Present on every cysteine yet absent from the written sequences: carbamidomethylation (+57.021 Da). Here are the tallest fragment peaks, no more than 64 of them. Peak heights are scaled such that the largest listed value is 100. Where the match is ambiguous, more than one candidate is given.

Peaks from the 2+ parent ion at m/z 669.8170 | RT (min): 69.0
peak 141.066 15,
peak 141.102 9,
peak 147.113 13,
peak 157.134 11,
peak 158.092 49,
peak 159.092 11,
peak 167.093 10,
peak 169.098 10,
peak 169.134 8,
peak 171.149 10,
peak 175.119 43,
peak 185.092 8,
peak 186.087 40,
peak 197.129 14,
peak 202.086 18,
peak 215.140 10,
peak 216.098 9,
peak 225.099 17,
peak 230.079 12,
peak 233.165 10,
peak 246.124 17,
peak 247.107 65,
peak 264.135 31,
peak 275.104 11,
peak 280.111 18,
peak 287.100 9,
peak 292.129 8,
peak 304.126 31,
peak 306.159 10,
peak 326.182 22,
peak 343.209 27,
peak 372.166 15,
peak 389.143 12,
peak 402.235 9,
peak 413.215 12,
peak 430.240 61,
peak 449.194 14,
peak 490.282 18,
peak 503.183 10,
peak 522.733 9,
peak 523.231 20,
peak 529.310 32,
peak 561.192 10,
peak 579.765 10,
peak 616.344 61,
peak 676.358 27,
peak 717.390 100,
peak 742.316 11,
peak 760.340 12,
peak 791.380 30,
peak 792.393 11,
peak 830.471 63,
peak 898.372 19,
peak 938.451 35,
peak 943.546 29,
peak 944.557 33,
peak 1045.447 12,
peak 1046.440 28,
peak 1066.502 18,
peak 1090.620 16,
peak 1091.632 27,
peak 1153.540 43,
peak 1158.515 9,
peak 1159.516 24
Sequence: NASQFDWALMR
Conf.: 99%
Modifications: none
Formula: C59H87N17O17S
Monoisotopic mass: 1337.6187 Da
Matched intensity: 23%
Bond coverage: 8 of 10
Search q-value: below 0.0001
From protein: Leucine-rich PPR motif-containing protein, mitochondrial (LRPPRC, A0AAA9SR44)
Protein's organism: Bos taurus
Residues the ladder does not order: N1-A2, A8-L9
Assigned peaks: 158.092 is a2; 159.092 is imm. W; 175.119 is y1; 186.087 is b2; 306.159 is y2; 490.282 is y4; 676.358 is y5; 791.380 is y6; 938.451 is y7; 1066.502 is y8; 1153.540 is y9
Looks chimeric with: QYNDGLSHFIITSVSPAR, charge 3, m/z 669.01; its peaks: 292.129 is b2; 343.209 is y3; 430.240 is y4; 529.310 is y5; 616.344 is y6; 717.390 is y7; 830.471 is y8; 1090.620 is y10

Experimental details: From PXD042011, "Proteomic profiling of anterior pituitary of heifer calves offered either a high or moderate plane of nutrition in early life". Material from Bos taurus was analysed. Digest: trypsin. Fragmentation was carried out by HCD, with Q Exactive HF as the instrument.